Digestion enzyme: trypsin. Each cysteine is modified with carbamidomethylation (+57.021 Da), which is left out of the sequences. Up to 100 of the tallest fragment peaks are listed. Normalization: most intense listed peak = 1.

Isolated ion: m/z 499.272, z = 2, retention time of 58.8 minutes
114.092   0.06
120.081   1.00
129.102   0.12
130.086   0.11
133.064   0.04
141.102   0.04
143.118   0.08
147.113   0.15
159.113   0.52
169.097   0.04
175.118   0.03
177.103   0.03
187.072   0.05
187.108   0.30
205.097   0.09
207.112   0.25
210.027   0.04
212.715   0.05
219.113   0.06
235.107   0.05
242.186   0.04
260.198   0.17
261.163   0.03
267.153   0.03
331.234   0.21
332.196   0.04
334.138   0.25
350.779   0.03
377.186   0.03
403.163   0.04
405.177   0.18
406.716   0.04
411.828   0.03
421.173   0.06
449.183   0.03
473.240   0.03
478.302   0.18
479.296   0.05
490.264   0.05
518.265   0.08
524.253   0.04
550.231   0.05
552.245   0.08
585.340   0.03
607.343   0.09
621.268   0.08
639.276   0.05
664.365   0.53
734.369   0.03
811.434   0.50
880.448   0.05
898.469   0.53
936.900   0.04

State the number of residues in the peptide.
9 residues long.

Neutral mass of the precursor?
Applying (m/z − 1.00728) × 2 yields 996.529 Da.

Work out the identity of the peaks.
147.113 y1
260.198 y2
331.234 y3
478.302 y4
607.343 y5
664.365 y6
811.434 y7
898.469 y8
187.108 b2
129.102 y1-18
130.086 y1-17
242.186 y2-18
880.448 y8-18
169.097 b2-18
159.113 a2
490.264 precursor-18(2+)
177.103 internal FG-28
187.072 internal GE
205.097 internal FG
207.112 internal SF-28
219.113 internal FA
235.107 internal SF
332.196 internal FAL
334.138 internal FGE
405.177 internal GEFA
421.173 internal SFGE
120.081 imm(F)

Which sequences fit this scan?
VSFGEFALK [0.99]

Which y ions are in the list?
y1, y2, y3, y4, y5, y6, y7 and y8.

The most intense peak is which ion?
m/z 120.081 is labelled imm(F), which refers to the immonium ion of phenylalanine.

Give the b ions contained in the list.
b2.

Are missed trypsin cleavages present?
No, none.